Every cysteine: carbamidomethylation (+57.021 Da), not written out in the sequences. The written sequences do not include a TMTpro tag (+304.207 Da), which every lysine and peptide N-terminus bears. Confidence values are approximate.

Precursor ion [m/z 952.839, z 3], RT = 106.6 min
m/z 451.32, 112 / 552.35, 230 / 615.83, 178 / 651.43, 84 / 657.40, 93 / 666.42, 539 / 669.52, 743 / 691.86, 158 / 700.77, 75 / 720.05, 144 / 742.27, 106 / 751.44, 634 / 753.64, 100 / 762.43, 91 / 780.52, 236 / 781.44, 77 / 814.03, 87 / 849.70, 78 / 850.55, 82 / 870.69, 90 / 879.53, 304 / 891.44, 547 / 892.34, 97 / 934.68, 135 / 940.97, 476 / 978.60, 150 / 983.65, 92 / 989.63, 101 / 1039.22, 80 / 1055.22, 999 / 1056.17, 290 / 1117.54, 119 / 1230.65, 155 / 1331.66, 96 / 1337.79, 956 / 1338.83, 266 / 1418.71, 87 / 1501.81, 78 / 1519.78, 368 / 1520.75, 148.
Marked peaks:
451.32 → y1 +K
552.35 → y2 +T
651.43 → y3 +V
780.52 → y4 +E
879.53 → y5 +V
978.60 → y6 +V
1337.79 → y9 +PN[Deamidated]F
669.52 → y9++
720.05 → y10++ +T
814.03 → y12++ +TS
870.69 → y13++ +L
983.65 → y15++ +PE
762.43 → b4
891.44 → b5 +E
1117.54 → b7 +PE
1230.65 → b8 +L
615.83 → b8++
1331.66 → b9 +T
666.42 → b9++
1418.71 → b10 +S
1519.78 → b11 +T
989.63 → b15++
700.77 → b10-H2O++
1501.81 → b11-H2O
751.44 → b11-H2O++
1039.22 → b16++ or y16-H2O++
781.44 → y4 iso1
892.34 → b5 iso1
1338.83 → y9 iso1
1520.75 → b11 iso1
Leading candidate: AEEQEPELTSTPN[Deamidated]FVVEVTK, probability 0.95
PTMs: deamidation on N13
Molecular formula: C114[13C]14H204N24[15N]4O44
Explained intensity: 73%

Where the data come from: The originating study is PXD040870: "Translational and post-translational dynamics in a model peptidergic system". Material from Rattus norvegicus was analysed. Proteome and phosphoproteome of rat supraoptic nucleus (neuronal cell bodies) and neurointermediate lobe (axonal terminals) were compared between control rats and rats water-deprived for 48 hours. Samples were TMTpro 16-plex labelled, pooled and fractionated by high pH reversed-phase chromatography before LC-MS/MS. Sample conditions: strain: Sprague Dawley; material: supraoptic nucleus (neuronal cell bodies); group: treatments mixed within TMT plex: control and 48 h water deprivation; fraction: 13. Cleavage enzyme: trypsin. Fragmentation by CID; spectra measured on Orbitrap Fusion Lumos. The fragment scans are low resolution (about ±0.5 m/z).